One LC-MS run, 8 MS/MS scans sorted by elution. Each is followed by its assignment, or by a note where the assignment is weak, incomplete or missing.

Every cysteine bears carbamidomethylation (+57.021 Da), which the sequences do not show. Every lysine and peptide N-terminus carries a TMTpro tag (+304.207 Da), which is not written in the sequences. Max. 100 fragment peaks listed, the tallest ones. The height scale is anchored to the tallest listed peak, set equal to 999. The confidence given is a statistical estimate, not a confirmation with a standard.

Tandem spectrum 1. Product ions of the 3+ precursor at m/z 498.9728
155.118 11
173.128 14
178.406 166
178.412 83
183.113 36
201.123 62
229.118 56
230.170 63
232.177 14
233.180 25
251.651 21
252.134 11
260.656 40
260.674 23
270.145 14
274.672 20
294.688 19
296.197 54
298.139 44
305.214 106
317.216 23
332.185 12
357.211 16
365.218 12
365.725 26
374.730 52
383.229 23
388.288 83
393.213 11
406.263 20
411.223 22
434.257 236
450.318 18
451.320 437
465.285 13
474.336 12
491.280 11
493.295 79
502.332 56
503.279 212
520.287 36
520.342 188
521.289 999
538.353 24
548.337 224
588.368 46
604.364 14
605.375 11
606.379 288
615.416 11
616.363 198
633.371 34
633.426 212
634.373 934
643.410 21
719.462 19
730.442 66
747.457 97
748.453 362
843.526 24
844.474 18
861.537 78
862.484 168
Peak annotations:
451.320: y1
520.342: y2
260.674: y2(2+)
633.426: y3
317.216: y3(2+)
748.453: y4
374.730: y4(2+)
861.537: y5
434.257: b1
521.289: b2
634.373: b3
747.457: b4
862.484: b5
502.332: y2-18
615.416: y3-18
730.442: y4-18
365.725: y4-18(2+)
843.526: y5-18
503.279: b2-18
616.363: b3-18
844.474: b5-18
406.263: a1
606.379: a3
719.462: a4
493.295: parent-17(3+)
155.118: internal-LS[-18.0106]-28
173.128: internal-SI-28
183.113: internal-LS[-18.0106]
201.123: internal-SI
229.118: internal-LD
298.139: internal-DLS[-18.0106]
411.223: internal-LDLS[-18.0106]
305.214: cleaved tag
Sequence: ESILDLS[-18.0106]K
Confidence: high, 90%
Share of listed intensity explained: 82%; Backbone bonds with an ion: 7 of 7; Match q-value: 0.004

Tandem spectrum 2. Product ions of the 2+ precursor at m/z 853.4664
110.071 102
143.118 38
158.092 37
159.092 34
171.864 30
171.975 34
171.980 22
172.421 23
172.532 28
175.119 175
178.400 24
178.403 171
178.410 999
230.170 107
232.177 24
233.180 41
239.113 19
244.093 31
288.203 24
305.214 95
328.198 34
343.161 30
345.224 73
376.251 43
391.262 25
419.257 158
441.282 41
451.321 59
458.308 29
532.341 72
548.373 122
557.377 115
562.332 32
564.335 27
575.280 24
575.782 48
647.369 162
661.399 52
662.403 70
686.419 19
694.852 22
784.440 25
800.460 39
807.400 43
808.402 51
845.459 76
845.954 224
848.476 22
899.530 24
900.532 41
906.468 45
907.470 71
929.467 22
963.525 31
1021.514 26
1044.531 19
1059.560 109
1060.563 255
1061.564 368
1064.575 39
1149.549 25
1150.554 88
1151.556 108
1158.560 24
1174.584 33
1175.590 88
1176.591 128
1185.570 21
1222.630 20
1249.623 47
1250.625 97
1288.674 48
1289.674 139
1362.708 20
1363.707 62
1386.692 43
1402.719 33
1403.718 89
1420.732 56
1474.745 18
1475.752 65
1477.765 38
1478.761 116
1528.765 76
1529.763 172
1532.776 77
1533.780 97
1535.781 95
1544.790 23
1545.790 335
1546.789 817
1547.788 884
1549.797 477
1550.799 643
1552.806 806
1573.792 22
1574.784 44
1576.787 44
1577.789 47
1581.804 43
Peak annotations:
175.119: y1
288.203: y2
345.224: y3
458.308: y4
557.377: y5
686.419: y6
800.460: y7
899.530: y8
1059.560: y9
1174.584: y10
419.257: b1
532.341: b2
647.369: b3
807.400: b4
906.468: b5
1149.549: b7
158.092: y1-17
328.198: y3-17
441.282: y4-17
391.262: a1
305.214: cleaved tag
Sequence: NLDCVNEVIGIR
Confidence: high, 90%
Share of listed intensity explained: 13%; Backbone bonds with an ion: 11 of 11; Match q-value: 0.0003

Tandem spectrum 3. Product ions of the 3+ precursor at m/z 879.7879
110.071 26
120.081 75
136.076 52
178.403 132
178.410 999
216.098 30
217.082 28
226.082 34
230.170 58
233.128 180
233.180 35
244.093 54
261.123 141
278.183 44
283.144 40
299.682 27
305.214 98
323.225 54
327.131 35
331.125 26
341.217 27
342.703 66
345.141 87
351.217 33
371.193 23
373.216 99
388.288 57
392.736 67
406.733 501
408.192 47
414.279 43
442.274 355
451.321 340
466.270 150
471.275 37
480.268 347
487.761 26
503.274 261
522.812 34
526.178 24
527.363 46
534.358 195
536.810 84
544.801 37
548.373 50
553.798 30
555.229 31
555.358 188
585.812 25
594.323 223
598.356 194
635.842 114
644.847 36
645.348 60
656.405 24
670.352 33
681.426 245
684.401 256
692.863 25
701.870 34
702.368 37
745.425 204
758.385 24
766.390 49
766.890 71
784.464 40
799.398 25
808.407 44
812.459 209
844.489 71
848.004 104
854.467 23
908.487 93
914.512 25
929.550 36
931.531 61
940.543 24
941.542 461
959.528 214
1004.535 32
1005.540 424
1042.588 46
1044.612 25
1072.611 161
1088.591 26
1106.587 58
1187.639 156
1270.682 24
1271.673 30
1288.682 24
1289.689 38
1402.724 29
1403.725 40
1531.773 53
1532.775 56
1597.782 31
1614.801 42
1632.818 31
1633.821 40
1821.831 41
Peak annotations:
451.321: y1
598.356: y2
299.682: y2(2+)
745.425: y3
373.216: y3(2+)
908.487: y4
1005.540: y5
503.274: y5(2+)
1106.587: y6
553.798: y6(2+)
442.274: b1
555.358: b2
278.183: b2(2+)
684.401: b3
342.703: b3(2+)
812.459: b4
406.733: b4(2+)
959.528: b5
480.268: b5(2+)
1072.611: b6
536.810: b6(2+)
1187.639: b7
594.323: b7(2+)
1288.682: b8
644.847: b8(2+)
1402.724: b9
701.870: b9(2+)
1531.773: b10
766.390: b10(2+)
1632.818: b11
534.358: y2-64
681.426: y3-64
341.217: y3-64(2+)
844.489: y4-64
941.542: y5-64
471.275: y5-64(2+)
1042.588: y6-64
585.812: b7-17(2+)
1270.682: b8-18
635.842: b8-18(2+)
692.863: b9-18(2+)
1614.801: b11-18
808.407: b11-17(2+)
414.279: a1
527.363: a2
656.405: a3
784.464: a4
931.531: a5
1044.612: a6
216.098: internal-TN
217.082: internal-DT
226.082: internal-NE-18
233.128: internal-PY-28
244.093: internal-NE
261.123: internal-PY
327.131: internal-TNE-18
331.125: internal-DTN
345.141: internal-TNE
371.193: internal-IEQ
408.192: internal-PYF
555.229: internal-PYFM[+15.9949]
110.071: imm. H
120.081: imm. F
136.076: imm. Y
305.214: cleaved tag
702.368: b9(2+) M+1
766.890: b10(2+) M+1
1403.725: b9 M+1
1532.775: b10 M+1
1633.821: b11 M+1
Sequence: HIEQFLDTNETPYFM[+15.9949]K
Confidence: very high, 99%
Share of listed intensity explained: 76%; Backbone bonds with an ion: 15 of 15; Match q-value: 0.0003

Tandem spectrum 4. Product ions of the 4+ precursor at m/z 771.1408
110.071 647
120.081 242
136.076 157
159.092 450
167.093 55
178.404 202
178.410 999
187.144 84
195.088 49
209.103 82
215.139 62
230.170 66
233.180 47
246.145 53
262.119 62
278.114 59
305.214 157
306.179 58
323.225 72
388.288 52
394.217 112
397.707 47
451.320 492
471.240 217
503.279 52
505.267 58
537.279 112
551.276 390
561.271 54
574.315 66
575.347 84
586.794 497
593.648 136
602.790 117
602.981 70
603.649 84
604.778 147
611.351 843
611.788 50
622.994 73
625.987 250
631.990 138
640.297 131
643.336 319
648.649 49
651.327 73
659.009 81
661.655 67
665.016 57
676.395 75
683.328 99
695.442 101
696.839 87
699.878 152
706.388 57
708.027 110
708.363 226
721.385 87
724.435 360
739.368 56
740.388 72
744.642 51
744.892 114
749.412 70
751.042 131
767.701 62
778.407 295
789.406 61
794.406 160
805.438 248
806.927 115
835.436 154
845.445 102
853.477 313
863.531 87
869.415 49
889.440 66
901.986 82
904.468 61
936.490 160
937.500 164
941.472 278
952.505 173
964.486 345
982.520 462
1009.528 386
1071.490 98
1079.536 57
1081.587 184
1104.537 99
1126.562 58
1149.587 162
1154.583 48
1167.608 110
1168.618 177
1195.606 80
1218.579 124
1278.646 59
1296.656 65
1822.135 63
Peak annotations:
451.320: y1
611.351: y2
306.179: y2(2+)
724.435: y3
853.477: y4
982.520: y5
1081.587: y6
1168.618: y7
739.368: y10(2+)
845.445: y12(2+)
901.986: y13(2+)
937.500: y14(2+)
869.415: b5
1071.490: b6
604.778: b7(2+)
640.297: b8(2+)
696.839: b9(2+)
110.071: imm. H
120.081: imm. F
159.092: imm. W
305.214: cleaved tag
Sequence: CEAFGW[+15.9949]HAIIVDGHSVEELCK
Confidence: high, 90%
Share of listed intensity explained: 34%; Backbone bonds with an ion: 13 of 20; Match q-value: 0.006

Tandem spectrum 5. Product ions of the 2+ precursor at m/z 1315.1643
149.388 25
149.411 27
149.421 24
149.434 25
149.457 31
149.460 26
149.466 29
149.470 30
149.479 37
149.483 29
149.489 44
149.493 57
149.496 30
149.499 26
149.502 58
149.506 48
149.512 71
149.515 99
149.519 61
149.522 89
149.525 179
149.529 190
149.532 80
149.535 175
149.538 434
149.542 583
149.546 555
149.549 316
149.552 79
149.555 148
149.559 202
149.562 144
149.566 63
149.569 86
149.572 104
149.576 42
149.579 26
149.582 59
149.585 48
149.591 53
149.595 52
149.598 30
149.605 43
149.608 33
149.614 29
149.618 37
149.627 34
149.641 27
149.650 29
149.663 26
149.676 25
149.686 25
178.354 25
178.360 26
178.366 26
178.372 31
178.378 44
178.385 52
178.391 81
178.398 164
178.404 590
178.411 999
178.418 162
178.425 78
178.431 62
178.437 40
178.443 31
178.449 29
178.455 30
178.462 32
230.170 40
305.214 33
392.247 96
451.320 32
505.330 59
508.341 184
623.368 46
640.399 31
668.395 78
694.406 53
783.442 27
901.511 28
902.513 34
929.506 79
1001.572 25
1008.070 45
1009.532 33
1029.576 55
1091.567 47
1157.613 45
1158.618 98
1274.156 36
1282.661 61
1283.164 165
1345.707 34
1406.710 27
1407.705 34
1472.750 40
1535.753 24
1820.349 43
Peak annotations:
451.320: y1
508.341: y2
623.368: y3
694.406: y4
392.247: b1
505.330: b2
668.395: b3
929.506: b6
1157.613: b8
1091.567: y8-64
640.399: a3
901.511: a6
305.214: cleaved tag
902.513: a6 M+1
1158.618: b8 M+1
Sequence: SLYGGFVEWQM[+15.9949]GEQADGK isolated at M+3
Confidence: high, 85%
Other contenders: another sequence or form, very low, 15%
Share of listed intensity explained: 11%; Backbone bonds with an ion: 9 of 17

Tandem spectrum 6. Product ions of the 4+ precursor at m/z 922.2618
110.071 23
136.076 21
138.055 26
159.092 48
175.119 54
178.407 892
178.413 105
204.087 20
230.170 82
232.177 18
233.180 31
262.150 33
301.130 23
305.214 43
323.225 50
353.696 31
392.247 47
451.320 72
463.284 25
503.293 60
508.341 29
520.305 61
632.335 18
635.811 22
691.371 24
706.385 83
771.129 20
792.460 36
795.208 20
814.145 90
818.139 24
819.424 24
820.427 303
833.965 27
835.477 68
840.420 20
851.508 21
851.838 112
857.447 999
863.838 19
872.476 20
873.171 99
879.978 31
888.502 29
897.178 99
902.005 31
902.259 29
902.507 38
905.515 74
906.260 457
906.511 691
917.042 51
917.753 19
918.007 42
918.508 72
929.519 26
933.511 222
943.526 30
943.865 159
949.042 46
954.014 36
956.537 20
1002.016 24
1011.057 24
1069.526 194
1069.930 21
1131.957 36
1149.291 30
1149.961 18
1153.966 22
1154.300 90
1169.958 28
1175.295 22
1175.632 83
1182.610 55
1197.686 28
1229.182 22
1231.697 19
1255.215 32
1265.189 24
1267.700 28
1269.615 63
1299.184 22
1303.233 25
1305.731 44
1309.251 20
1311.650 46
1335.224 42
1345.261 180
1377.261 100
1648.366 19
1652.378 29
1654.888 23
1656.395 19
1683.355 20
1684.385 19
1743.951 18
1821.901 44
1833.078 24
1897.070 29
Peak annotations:
175.119: y1
503.293: y4
632.335: y5
857.447: y7
1069.526: y9
1182.610: y10
1311.650: y11
1743.951: y12
872.476: y12(2+)
954.014: y13(2+)
818.139: y15(3+)
392.247: b1
463.284: b2
520.305: b3
706.385: b4
820.427: b5
933.511: b6
840.420: y7-17
905.515: a6
136.076: imm. Y
159.092: imm. W
305.214: cleaved tag
906.511: a6 M+1
Sequence: SAGWNIPMAKLYKELPDPQESIQR isolated at M+2
Confidence: high, 90%
Share of listed intensity explained: 41%; Backbone bonds with an ion: 16 of 23

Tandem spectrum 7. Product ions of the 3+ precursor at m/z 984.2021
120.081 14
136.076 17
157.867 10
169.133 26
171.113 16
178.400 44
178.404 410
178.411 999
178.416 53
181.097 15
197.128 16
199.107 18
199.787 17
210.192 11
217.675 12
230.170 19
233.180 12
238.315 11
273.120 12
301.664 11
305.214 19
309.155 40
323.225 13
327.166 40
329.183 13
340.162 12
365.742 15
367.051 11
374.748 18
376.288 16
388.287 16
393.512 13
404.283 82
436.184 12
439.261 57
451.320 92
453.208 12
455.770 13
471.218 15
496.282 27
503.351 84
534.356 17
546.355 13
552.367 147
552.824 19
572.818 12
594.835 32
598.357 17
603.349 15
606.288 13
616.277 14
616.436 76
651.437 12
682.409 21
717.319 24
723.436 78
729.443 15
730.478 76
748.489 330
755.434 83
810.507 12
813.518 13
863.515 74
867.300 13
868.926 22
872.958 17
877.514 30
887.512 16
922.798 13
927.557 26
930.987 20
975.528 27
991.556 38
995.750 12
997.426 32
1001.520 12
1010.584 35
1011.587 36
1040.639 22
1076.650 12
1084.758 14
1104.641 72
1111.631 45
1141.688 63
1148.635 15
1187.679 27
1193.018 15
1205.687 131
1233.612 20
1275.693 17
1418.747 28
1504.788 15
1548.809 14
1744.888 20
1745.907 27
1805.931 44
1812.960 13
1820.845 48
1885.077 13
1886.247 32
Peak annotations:
451.320: y1
552.367: y2
651.437: y3
748.489: y4
374.748: y4(2+)
863.515: y5
1010.584: y6
1111.631: y7
1418.747: y10
872.958: y13(2+)
404.283: b1
503.351: b2
616.436: b3
730.478: b4
877.514: b5
991.556: b6
1104.641: b7
1205.687: b8
534.356: y2-18
365.742: y4-18(2+)
813.518: b5-64
927.557: b6-64
1040.639: b7-64
1141.688: b8-64
1187.679: b8-18
376.288: a1
1076.650: a7
273.120: internal-QGS
309.155: internal-PTQ-18
327.166: internal-PTQ
329.183: internal-NLT
436.184: internal-QGSY
471.218: internal-PTQGS
120.081: imm. F
136.076: imm. Y
305.214: cleaved tag
1011.587: y6 M+1
Sequence: VVLNM[+15.9949]NLTPTQGSYTFDPVTK isolated at M+1
Confidence: very high, 99%
Share of listed intensity explained: 40%; Backbone bonds with an ion: 16 of 20; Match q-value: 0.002

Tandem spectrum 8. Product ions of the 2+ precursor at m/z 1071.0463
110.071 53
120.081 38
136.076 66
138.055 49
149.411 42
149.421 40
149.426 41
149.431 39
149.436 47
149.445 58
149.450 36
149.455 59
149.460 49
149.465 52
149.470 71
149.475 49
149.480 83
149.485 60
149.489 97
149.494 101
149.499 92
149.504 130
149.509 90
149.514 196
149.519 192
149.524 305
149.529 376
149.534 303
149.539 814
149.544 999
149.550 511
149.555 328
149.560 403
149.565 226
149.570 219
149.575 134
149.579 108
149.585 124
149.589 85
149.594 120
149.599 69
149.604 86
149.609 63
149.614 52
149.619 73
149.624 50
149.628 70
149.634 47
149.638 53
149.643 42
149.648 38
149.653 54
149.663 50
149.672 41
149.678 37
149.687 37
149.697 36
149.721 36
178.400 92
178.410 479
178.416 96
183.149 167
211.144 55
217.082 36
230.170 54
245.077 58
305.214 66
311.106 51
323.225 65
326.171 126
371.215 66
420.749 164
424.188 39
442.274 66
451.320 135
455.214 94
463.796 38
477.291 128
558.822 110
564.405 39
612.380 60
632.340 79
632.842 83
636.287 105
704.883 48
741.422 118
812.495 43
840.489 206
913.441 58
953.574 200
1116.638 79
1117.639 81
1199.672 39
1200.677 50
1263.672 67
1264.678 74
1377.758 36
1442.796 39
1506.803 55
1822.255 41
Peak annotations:
636.287: y5
442.274: b1
612.380: b3
741.422: b4
840.489: b5
953.574: b6
1116.638: b7
558.822: b7(2+)
1263.672: b8
632.340: b8(2+)
1199.672: b8-64
812.495: a5
110.071: imm. H
136.076: imm. Y
305.214: cleaved tag
632.842: b8(2+) M+1
1117.639: b7 M+1
1200.677: b8-64 M+1
1264.678: b8 M+1
Sequence: HGLEVIYM[+15.9949]IEPIDEY
Confidence: moderate, 70%
Other contenders: another sequence or form, very low, 30%

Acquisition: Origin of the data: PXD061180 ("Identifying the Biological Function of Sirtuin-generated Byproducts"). Source organism: Homo sapiens. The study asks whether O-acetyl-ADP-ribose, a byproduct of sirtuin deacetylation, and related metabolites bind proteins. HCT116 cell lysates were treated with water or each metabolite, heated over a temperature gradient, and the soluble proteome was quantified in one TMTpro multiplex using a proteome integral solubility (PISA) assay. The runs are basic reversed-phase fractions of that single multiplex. Conditions of this sample: strain: HCT116; material: cell lysate; extract: soluble fraction after 48-58 °C heat gradient; multiplexed treatments: water control, O-acetyl-ADP-ribose, ADP-ribose, nicotinamide, NAD, AMP (1 mM each). The proteins underwent trypsin digestion. Tandem mass spectra were obtained on Orbitrap Fusion Lumos by means of HCD fragmentation.